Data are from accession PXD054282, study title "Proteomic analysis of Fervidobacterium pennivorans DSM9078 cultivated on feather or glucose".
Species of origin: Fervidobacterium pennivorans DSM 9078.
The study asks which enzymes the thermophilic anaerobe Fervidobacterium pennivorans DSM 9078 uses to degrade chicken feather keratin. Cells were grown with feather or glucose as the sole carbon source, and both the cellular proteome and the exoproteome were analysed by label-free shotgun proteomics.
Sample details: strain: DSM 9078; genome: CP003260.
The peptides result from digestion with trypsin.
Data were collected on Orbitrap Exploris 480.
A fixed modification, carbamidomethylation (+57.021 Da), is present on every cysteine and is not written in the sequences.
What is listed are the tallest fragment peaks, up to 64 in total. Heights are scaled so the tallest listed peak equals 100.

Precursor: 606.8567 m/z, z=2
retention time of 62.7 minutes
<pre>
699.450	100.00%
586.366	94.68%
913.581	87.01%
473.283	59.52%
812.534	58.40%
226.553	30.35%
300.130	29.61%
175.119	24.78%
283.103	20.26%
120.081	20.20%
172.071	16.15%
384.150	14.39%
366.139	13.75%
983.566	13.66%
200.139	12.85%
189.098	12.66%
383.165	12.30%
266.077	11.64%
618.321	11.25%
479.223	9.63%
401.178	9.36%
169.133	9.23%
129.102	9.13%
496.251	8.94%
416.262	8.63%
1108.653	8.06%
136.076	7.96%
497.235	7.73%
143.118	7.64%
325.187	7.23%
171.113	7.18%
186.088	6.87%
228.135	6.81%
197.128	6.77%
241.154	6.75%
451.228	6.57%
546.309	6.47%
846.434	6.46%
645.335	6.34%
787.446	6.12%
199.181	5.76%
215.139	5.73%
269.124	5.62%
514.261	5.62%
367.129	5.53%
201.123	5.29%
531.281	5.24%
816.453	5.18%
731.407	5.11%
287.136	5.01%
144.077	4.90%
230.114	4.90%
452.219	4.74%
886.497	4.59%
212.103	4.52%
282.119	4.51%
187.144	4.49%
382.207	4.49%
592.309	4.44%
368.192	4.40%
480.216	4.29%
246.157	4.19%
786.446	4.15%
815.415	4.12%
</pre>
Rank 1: NGQTLIIGGLAR
Conf.: 99%
Mods: none
Theoretical neutral mass: 1211.6986 Da
Error: +0.2 ppm
What each peak is:
- y1, 175.119
- y2, 246.157
- y4, 416.262
- y5, 473.283
- y6, 586.366
- y7, 699.450
- y8, 812.534
- y9, 913.581
- b2, 172.071
- b3, 300.130
- b4, 401.178
- b5, 514.261
- b3-H2O, 282.119
- b3-NH3, 283.103
- b4-H2O, 383.165
- b4-NH3, 384.150
- b5-H2O, 496.251
- b5-NH3, 497.235
- a2, 144.077
- int. IG-CO, 143.118
- int. IG, 171.113
- int. GQ, 186.088
- int. TL-CO, 187.144
- int. TL-H2O, 197.128
- int. QT-H2O, 212.103
- int. TL, 215.139
- int. IGG, 228.135
- int. QT, 230.114
- int. GQT-H2O, 269.124
- int. GQT, 287.136